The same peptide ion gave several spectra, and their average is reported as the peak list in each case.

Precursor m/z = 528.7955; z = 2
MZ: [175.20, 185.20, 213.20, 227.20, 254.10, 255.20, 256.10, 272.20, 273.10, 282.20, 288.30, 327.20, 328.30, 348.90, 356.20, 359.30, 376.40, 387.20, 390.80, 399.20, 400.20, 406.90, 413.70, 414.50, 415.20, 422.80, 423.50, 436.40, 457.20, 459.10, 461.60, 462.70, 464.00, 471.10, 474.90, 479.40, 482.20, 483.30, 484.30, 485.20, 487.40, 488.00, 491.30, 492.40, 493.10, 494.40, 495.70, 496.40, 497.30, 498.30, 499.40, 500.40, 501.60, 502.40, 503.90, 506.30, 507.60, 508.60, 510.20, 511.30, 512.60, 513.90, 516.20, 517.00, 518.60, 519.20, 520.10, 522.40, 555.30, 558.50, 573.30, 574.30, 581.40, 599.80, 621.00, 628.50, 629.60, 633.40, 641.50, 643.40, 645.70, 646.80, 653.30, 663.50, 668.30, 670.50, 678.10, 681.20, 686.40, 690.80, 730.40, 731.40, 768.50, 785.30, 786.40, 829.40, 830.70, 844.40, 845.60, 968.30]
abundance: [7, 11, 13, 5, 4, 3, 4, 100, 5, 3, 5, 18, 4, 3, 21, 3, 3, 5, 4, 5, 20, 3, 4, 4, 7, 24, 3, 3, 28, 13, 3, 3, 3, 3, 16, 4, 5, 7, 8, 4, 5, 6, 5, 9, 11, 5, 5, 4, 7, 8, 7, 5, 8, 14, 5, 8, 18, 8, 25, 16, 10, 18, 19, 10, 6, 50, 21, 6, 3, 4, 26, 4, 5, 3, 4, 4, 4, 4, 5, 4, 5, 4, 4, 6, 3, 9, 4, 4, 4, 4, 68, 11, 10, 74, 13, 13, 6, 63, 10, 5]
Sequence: VINPVFDPR [0.99]
Modified residues: none
Molecular formula: C49H77N13O13
Monoisotopic mass: 1055.5764 Da
Share of listed intensity explained: 40%
Protein match: ATP-dependent RNA helicase dbp7 (dbp7, O60173)
Position in protein: 72-80
Order taken from the database: V1-I2, V5-F6
Fragment annotation: y2 (272.20); b7 (785.30); y6 (730.40); y7 (844.40); y7++ (422.80); b3 (327.20); b2 (213.20); b7 13C (786.40); a2 (185.20); y6 13C (731.40); y7 13C (845.60); b6 (670.50); b5-NH3 (506.30); y1 (175.20); y3 (387.20); y5 (633.40)

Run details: The biological material was derived from Schizosaccharomyces pombe. Spectra were acquired by CID fragmentation. Fragment masses are of low resolution, good to about 0.5 m/z.